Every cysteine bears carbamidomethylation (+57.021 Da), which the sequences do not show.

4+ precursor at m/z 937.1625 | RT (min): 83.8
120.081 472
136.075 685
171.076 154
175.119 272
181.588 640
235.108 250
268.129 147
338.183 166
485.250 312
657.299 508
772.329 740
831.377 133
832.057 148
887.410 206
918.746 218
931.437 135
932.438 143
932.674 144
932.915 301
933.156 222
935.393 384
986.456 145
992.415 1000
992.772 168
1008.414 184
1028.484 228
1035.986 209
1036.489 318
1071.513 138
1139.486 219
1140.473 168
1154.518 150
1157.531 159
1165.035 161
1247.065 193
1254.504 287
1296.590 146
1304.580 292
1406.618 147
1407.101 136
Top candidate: GPQGHQGPAGPP(ox)GPP(ox)GP(ox)P(ox)GPP(ox)GVSGGGYDFGYDGDFYR
Estimated confidence: 0.15
Alternatives: GPQGHQGPAGPP(ox)GP(ox)P(ox)GPP(ox)GPP(ox)GVSGGGYDFGYDGDFYR (0.15)
Observed mass: 3744.621 Da
Assigned peaks (top candidate): 120.081 [imm(F)] | 136.075 [imm(Y)] | 171.076 [P(ox)G internal] | 175.119 [y(1)] | 268.129 [GPP(ox) internal] | 338.183 [y(2)] | 485.250 [y(3)] | 657.299 [y(5)] | 772.329 [y(6)] | 887.410 [b(10)] | 932.674 [p-H2O++++] | 932.915 [p-NH3++++] | 935.393 [y(7)] | 986.456 [b(22)++] | 992.415 [y(8)] | 1035.986 [b(23)++] | 1036.489 [b(23)++ 13C] | 1139.486 [y(9)] | 1154.518 [b(13)] | 1165.035 [b(27)++] | 1254.504 [y(10)]

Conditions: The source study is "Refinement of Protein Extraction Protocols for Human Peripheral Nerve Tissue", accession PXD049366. Biological source: Homo sapiens. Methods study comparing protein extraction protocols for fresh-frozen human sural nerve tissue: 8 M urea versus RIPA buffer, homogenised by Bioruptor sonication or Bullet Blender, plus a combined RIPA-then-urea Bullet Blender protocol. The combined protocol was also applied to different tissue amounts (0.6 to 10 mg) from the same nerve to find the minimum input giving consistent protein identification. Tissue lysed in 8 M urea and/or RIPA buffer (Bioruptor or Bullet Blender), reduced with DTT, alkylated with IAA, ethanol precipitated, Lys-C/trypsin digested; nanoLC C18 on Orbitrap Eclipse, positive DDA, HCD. Recorded for this sample: material: sural nerve tissue, fresh frozen; extract: 8 M urea, Bioruptor sonication. The sample was digested using trypsin. Fragmentation: HCD; instrument: Orbitrap Eclipse.